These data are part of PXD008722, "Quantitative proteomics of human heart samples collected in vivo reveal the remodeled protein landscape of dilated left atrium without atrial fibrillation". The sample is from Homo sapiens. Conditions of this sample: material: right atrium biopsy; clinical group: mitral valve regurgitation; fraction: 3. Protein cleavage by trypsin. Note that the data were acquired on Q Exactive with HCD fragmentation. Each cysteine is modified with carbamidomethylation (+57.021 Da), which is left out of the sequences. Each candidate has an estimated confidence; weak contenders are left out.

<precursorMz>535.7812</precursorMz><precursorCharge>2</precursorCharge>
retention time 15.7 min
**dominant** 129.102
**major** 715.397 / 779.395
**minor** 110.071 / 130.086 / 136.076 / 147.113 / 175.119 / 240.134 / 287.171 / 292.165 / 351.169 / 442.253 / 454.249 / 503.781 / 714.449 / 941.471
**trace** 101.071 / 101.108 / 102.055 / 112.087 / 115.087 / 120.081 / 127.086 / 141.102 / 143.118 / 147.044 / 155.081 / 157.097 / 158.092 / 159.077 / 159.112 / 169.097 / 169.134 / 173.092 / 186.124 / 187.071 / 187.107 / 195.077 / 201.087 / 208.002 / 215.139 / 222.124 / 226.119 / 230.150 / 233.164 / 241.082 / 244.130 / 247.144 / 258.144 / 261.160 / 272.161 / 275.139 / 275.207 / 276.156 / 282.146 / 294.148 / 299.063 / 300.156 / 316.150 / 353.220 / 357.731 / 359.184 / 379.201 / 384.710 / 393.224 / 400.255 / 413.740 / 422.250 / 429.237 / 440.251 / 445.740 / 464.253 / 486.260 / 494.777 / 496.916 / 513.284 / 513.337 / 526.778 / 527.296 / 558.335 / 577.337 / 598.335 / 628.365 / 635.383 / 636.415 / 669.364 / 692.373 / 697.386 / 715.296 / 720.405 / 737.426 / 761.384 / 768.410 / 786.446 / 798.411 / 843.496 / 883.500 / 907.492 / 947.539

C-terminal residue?
K, that is, lysine.

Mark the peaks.
147.113 [y1], 294.148 [y2], 351.169 [y3], 464.253 [y4], 577.337 [y5], 779.395 [y7], 907.492 [y8], 454.249 [y8++], 292.165 [b2], 379.201 [b3], 129.102 [y1-H2O], 130.086 [y1-NH3], 230.150 [y2-CH4SO], 287.171 [y3-CH4SO], 400.255 [y4-CH4SO], 513.337 [y5-CH4SO], 628.365 [y6-CH4SO], 715.397 [y7-CH4SO], 761.384 [y7-H2O], 843.496 [y8-CH4SO], 422.250 [y8-CH4SO++], 445.740 [y8-NH3++], 275.139 [b2-NH3], 503.781 [prec-CH4SO++], 526.778 [prec-H2O++], 316.150 [internal-SDL], 429.237 [internal-SDLI], 101.108 [Imm-K], 136.076 [Imm-Y]

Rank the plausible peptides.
{"YKSDLIGM(+15.99)K": 0.99}

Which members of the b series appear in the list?
b2 and b3.

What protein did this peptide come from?
Nebulin-related-anchoring protein (NRAP, Q86VF7), residues 1412 to 1420.

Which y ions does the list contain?
y1, y2, y3, y4, y5, y7 and y8.